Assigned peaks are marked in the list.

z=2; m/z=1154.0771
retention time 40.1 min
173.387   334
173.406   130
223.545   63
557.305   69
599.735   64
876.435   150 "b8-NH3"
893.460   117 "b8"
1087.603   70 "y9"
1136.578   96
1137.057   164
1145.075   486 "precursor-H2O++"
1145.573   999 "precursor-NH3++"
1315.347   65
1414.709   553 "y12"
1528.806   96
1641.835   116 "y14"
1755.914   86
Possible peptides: {"QHASELNLPDDLTLEELVDR": "tentative"}

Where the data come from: Species sampled: Ferrimicrobium acidiphilum DSM 19497. Conditions of this sample: run type: fraction series; strain: DSM 19497; material: cells; fraction: basic reverse phase fraction 07. Digestion enzyme: trypsin. Precursors were fragmented using HCD; instrument: Orbitrap Fusion.